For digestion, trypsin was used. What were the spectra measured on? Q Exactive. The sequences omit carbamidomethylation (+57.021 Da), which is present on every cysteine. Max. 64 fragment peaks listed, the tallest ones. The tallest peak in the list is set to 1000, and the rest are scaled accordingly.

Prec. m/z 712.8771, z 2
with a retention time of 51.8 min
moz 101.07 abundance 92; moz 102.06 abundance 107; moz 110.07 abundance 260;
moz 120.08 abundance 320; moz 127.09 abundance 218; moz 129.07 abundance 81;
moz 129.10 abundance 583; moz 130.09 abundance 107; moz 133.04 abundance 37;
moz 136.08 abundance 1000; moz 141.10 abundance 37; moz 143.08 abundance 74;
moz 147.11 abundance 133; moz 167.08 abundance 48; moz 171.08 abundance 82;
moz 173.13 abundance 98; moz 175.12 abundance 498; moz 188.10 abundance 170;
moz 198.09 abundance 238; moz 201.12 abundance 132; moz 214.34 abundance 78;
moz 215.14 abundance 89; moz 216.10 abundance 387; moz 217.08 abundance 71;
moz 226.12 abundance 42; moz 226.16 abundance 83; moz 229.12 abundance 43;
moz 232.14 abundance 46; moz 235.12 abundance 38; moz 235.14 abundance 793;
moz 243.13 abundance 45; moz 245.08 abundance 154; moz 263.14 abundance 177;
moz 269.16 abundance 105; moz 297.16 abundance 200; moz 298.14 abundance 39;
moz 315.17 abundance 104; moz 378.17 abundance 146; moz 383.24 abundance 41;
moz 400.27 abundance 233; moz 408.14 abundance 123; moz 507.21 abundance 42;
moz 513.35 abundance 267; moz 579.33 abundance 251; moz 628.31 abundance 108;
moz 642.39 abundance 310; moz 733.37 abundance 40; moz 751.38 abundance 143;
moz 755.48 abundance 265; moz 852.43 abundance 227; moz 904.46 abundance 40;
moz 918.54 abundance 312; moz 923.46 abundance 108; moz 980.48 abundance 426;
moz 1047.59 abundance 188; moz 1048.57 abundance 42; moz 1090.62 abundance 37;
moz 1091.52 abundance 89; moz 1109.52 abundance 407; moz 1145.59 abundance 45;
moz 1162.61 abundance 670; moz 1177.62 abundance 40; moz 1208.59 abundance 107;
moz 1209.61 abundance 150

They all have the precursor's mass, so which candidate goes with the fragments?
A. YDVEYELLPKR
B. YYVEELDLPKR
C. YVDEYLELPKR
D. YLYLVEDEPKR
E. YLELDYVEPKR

(C)
Matched b and y ions per candidate: 8 for A, 3 for B, 11 for C, 2 for D and 2 for E.

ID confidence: very strong, 99%
Identified fragments: 136.08 is imm(Y) | 235.14 is a2 | 1162.61 is y9 | 175.12 is y1 | 918.54 is y7 | 642.39 is y5 | 513.35 is y4 | 755.48 is y6 | 400.27 is y3 | 1047.59 is y8 | 263.14 is b2 | 245.08 is DE internal | 378.17 is b3 | 408.14 is DEY internal | 102.06 is imm(E) | 215.14 is LE-28 internal | 226.16 is PK internal | 217.08 is DE-28 internal | 1145.59 is y9-17 | 243.13 is LE internal | 507.21 is b4 | 383.24 is y3-17